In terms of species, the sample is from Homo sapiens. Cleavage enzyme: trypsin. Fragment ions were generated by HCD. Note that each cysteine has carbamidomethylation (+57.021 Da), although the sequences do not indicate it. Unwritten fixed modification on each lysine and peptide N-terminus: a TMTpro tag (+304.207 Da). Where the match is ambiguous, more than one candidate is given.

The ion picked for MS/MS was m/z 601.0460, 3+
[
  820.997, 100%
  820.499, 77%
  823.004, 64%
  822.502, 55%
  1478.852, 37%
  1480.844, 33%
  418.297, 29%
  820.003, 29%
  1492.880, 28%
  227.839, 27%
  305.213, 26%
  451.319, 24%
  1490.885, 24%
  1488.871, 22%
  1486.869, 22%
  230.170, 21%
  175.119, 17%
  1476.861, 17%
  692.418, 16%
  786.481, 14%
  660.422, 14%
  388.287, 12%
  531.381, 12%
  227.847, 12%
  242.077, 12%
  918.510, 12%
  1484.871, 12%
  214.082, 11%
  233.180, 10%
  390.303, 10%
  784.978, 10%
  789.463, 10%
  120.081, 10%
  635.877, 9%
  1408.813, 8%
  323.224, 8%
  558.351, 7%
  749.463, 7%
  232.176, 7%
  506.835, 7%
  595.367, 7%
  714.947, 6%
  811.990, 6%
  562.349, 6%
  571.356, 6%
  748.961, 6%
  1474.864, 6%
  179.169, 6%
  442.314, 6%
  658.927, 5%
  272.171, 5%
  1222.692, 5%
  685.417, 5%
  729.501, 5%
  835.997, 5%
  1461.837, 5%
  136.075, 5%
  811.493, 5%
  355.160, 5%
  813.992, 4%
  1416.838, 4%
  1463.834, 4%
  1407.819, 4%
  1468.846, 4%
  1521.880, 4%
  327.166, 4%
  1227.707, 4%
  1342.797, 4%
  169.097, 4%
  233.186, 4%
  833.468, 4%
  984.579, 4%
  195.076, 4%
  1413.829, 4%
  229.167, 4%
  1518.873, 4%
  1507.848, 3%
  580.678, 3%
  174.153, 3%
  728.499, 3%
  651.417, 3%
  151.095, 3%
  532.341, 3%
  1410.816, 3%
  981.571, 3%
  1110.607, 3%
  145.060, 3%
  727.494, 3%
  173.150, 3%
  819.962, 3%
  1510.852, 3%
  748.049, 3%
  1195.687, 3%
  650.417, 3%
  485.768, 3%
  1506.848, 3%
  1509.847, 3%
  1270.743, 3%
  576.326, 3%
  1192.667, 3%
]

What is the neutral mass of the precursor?
From (m/z − 1.00728) × 3 we get 1800.116 Da.

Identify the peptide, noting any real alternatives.
  LLEEEKK, 85%
  IIEEEKK, 10%

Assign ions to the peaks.
| m/z | ion |
|---|---|
| 418.297 | b1 |
| 305.213 | whole tag |
| 451.319 | y1 |
| 692.418 | y6++ |
| 660.422 | b3 |
| 531.381 | b2 |
| 918.510 | b5 |
| 390.303 | a1 |
| 789.463 | b4 |
| 635.877 | y5++ |
| 506.835 | y3++ |
| 595.367 | parent-NH3+++ |
| 562.349 | y4-H2O++ |
| 571.356 | y4++ |
| 442.314 | y2++ |
| 1270.743 | y5 |